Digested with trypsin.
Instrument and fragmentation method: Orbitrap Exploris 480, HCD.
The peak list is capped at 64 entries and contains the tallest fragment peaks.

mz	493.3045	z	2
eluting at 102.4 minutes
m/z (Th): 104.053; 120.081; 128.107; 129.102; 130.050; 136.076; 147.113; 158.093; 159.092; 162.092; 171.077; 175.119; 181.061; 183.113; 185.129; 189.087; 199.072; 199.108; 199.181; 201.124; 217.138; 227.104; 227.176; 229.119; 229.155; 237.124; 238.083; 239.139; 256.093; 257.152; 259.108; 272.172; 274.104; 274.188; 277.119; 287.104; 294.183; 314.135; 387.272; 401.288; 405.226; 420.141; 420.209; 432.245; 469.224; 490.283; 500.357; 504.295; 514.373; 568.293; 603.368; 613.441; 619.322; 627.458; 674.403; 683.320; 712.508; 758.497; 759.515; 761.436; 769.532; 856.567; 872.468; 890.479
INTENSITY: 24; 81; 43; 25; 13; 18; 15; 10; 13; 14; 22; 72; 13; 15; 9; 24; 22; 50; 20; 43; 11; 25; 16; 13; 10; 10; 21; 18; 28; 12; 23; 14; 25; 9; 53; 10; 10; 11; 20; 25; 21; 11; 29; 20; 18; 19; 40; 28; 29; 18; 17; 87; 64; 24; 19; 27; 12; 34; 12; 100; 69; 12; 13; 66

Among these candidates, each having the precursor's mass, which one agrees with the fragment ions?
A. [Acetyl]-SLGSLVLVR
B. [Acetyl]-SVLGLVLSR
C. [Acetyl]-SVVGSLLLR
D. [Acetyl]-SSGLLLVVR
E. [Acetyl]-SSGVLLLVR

Candidate E. The b and y ion matches total 5 for A, 4 for B, 6 for C, 7 for D and 10 for E.

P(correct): 85%
Identified fragments: b1 = 130.050, y1-17 = 158.093, y1 = 175.119, a2 = 189.087, b2-18 = 199.072, b3-18 = 256.093, b3 = 274.104, y2 = 274.188, y3 = 387.272, y4 = 500.357, y5 = 613.441, y6 = 712.508, y7 = 769.532, y8 = 856.567